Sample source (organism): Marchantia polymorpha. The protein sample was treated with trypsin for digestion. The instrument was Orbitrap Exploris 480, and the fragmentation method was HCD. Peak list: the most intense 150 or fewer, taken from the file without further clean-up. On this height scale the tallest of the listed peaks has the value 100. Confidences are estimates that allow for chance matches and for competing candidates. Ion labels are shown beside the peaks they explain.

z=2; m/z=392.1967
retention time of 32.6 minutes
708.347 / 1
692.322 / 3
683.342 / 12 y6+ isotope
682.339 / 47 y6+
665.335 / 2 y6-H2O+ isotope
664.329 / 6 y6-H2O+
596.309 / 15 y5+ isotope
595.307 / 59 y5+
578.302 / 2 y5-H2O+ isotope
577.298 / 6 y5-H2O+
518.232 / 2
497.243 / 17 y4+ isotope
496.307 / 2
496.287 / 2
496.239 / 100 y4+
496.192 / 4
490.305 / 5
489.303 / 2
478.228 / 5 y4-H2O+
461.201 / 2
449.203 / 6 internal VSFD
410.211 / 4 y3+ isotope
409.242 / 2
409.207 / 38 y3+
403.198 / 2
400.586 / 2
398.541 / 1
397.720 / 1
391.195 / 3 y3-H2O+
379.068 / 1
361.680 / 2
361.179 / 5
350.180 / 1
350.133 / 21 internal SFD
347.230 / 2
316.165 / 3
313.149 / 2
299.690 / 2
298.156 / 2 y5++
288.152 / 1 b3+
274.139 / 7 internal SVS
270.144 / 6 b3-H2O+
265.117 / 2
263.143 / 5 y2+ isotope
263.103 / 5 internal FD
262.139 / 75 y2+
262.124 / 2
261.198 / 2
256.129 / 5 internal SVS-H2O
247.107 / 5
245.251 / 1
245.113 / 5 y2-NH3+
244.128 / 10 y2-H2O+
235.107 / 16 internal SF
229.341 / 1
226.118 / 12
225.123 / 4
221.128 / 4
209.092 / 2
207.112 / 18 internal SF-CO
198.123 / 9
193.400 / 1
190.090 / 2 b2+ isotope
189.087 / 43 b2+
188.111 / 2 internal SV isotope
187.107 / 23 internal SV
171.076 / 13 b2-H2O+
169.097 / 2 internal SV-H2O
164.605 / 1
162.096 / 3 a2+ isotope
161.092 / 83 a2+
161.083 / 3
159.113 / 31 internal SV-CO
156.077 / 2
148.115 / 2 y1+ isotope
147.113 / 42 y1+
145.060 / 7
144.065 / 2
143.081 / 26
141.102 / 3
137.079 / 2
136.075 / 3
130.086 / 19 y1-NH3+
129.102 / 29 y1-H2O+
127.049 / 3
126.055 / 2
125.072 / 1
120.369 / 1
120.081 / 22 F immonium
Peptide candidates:
  TSVSFDK: near certain, 99%
Modifications: none
Formula: C34H54N8O13
Precursor mass error: -2.8 ppm
Cleavages seen: 6 of 6
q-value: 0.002